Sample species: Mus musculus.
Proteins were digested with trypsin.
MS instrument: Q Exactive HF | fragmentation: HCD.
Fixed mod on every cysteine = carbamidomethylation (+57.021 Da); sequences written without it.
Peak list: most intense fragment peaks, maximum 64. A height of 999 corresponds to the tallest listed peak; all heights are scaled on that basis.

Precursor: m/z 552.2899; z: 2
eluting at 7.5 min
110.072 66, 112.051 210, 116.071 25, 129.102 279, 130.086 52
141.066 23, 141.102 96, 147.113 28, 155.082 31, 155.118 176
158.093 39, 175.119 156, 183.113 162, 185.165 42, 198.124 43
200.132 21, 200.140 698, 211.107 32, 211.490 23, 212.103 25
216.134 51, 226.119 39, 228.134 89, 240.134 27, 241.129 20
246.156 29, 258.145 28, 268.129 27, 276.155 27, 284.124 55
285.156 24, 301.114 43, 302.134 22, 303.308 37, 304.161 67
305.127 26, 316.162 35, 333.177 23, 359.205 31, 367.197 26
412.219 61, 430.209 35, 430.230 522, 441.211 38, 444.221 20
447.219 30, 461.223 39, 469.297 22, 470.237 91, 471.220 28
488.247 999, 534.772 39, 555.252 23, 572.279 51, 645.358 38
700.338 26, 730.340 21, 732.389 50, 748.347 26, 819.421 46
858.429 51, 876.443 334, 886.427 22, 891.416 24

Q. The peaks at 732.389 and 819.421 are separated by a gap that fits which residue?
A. The peaks are 87.032 apart, matching serine (S) with residue mass 87.032.

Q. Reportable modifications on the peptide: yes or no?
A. No modifications to list.

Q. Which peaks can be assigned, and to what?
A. 200.140 (a2); 430.230 (y4); 876.443 (y9); 129.102 (y1-H2O); 228.134 (b2); 412.219 (y4-H2O); 284.124 (int(PGE)); 130.086 (y1-NH3); 858.429 (y9-H2O); 216.134 (int(SK)); 732.389 (y7); 819.421 (y8); 198.124 (int(SK-H2O)); 441.211 (b5-H2O); 645.358 (y6); 430.209 (y9-NH3²⁺); 211.107 (b2-NH3); 155.082 (int(PG)); 258.145 (y2-H2O); 147.113 (y1); 268.129 (b3-NH3); 276.155 (y2); 285.156 (b3); 333.177 (y3)

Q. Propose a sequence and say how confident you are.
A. NIGSSSKPGEK (prob. 99%)

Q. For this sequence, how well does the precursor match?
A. From the calculated m/z, 552.2882, an error of +3.1 ppm follows.

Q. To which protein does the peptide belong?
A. Calpastatin (Cast, P51125), residues 31 to 41.

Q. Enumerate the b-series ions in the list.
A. b2 and b3.

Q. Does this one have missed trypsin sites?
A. None were missed.